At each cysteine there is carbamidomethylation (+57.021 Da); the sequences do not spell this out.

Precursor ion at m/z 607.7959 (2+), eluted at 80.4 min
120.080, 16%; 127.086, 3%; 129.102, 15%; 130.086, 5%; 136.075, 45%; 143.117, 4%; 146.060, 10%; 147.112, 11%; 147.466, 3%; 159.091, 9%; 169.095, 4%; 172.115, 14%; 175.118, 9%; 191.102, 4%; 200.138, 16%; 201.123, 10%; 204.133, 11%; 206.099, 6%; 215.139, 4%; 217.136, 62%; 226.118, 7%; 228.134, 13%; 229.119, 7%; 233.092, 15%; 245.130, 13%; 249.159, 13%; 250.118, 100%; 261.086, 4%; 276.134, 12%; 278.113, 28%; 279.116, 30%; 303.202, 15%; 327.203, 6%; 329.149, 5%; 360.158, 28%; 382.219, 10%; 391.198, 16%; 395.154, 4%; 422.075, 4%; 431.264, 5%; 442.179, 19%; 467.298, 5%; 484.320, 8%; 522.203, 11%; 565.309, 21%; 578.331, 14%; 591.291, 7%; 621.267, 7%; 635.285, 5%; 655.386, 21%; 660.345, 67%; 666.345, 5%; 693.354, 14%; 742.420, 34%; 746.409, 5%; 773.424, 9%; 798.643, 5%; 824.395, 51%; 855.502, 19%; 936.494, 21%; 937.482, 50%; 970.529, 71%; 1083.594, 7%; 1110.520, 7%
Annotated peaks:
120.080 → Imm-F
129.102 → y1-H2O
130.086 → y1-NH3
136.075 → Imm-Y
147.112 → y1
204.133 → y2
250.118 → a2
261.086 → b2-NH3
278.113 → b2
303.202 → y3
360.158 → internal-IMD
391.198 → b3
431.264 → y4
522.203 → internal-MDFQ
578.331 → y5
693.354 → y6
824.395 → y7
937.482 → y8
Best match: NYIMDFQVGK
Conf.: very strong
Modified residues: none
Calculated monoisotopic mass: 1213.5801 Da
Explained intensity: 41%
Cleavages seen: 8 of 9
Protein: Retinol-binding protein 1 (RBP1, P09455)
Position in protein: 60-69
Residues the ladder does not order: N1-Y2

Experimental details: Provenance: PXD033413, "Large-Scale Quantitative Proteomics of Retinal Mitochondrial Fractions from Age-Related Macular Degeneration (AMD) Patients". Origin (species): Homo sapiens. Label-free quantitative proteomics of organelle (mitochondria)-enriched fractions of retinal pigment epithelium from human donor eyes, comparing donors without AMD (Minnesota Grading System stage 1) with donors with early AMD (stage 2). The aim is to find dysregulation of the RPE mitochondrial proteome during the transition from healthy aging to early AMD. Experimental condition: material: retinal pigment epithelium, organelle-enriched fraction; clinical group: early AMD (Minnesota Grading System stage 2). Proteins were subjected to digestion with trypsin. Which instrument? Orbitrap Fusion Lumos.